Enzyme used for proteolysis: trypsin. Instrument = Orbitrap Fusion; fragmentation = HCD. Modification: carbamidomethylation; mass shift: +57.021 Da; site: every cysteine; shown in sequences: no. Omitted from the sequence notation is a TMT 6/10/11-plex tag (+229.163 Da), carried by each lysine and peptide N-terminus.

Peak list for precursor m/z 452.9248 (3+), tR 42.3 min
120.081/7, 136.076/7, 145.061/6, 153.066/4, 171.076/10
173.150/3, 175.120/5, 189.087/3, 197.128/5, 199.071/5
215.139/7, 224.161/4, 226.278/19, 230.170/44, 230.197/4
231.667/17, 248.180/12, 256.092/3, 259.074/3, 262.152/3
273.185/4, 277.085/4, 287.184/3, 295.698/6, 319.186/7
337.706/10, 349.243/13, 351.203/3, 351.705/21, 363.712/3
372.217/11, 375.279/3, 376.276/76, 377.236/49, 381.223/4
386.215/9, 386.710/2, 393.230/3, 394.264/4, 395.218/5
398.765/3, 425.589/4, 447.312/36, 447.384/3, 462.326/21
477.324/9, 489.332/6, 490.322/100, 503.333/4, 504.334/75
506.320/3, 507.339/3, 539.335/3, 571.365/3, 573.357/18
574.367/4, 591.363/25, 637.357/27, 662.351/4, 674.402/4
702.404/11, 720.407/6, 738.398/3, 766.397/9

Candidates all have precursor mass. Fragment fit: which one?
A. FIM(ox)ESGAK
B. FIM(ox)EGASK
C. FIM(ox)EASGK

Answer A: FIM(ox)ESGAK. The matched b and y ions number 10 for A, 7 for B and 7 for C.

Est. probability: 0.99
Ion assignments:
120.081	Imm-F
145.061	int. SG
224.161	y2 2+
230.170	intact tag
259.074	int. M(ox)E-H2O
277.085	int. M(ox)E
287.184	y4-H2O 2+
349.243	a1
351.705	y5-H2O 2+
376.276	y1
377.236	b1
447.312	y2
462.326	a2
490.322	b2
504.334	y3
573.357	y4-H2O
591.363	y4
637.357	b3
702.404	y5-H2O
720.407	y5
766.397	b4